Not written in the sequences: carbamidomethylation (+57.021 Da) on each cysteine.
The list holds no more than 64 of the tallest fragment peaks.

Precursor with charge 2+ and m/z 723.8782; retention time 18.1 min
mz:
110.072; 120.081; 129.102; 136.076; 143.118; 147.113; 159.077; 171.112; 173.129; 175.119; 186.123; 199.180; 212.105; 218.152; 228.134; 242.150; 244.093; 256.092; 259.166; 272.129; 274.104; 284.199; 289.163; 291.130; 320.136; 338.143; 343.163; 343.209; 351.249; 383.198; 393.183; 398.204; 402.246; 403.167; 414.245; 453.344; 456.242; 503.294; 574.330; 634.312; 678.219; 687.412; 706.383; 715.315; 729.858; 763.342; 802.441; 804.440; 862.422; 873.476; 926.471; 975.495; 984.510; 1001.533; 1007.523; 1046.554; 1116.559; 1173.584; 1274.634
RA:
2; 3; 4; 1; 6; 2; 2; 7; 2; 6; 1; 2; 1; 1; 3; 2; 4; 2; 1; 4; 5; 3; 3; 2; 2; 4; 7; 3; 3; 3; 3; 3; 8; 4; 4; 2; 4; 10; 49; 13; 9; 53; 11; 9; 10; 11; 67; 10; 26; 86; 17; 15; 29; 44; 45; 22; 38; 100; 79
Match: TVRGSCLVGADGVR
Certainty: 0.90
Modified residues: only the fixed ones
Formula: C58H103N21O20S
Theoretical neutral mass: 1445.7409 Da
Mass error: +0.7 ppm
Share of listed intensity explained: 37%
Backbone bonds with an ion: 6 of 13
From protein: FAD-binding domain-containing protein (CHLRE_16g652050v5, A0A2K3CSX0)
Position in protein: 201-214
Protein's organism: Chlamydomonas reinhardtii
Residues whose order the peaks leave open: T1-G4, S5-V8, G9-A10
Peak annotations:
ion	m/z
a2	173.129
y1	175.119
int. DGV	272.129
int. VGAD	343.163
b4	414.245
b8	873.476
b10-NH3	984.510
b10	1001.533
b11	1116.559
b12	1173.584

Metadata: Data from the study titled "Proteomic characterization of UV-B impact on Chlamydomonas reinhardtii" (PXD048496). Source organism: Chlamydomonas reinhardtii. Recorded for this sample: material: cells, membrane-enriched pellet; treatment: control (UV-B blocked); time: 16 h; medium: High Salt Medium. Proteins were cut into peptides with trypsin. Tandem mass spectra were obtained on Q Exactive HF.